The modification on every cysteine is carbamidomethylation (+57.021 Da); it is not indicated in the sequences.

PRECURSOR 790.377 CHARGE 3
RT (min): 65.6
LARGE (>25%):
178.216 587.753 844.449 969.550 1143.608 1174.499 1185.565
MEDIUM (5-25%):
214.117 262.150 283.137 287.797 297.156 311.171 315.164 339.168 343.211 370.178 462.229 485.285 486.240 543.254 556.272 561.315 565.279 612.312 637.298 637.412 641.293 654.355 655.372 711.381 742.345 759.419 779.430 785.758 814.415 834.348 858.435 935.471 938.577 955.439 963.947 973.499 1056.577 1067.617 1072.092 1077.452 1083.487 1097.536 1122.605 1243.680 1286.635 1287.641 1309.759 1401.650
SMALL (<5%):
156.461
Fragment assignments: 343.211 -> y3 +PAR, 561.315 -> y5 +AF, 844.449 -> y7 +PW, 973.499 -> y8 +E, 1185.565 -> y10 +PD, 1286.635 -> y11 +T, 1401.650 -> y12 +D, 963.947 -> y16(2+), 214.117 -> b3 +AAA, 315.164 -> b4 +T, 1083.487 -> b10, 955.439 -> y16-NH3(2+), 297.156 -> b4-H2O, 637.298 -> b7-H2O, 1287.641 -> y11 M+1
Possible sequences:
1) AAATQPDAK[+114.0429]DTPDEPWAFPAR, secure, 99%
Modifications: a diglycine remnant of ubiquitin on K9
Molecular formula: C104H153N29O35
Explained intensity: 21%
Bonds covered: 10 of 20
Protein match: Staphylococcal nuclease domain-containing protein 1 (SND1, Q7KZF4)
Neutral mass: 2368.109 Da

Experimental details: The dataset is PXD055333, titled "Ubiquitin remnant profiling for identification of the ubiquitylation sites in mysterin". The sample derives from Homo sapiens. Recorded for this sample: strain: HEK293T; material: cells; genotype: mysterin RING finger and ATPase mutant (H4014N/K2426A/K2775A) overexpression; extract: K-ε-GG ubiquitin remnant peptide enrichment. The proteins were cleaved with trypsin. Acquired on Orbitrap Fusion Lumos with HCD.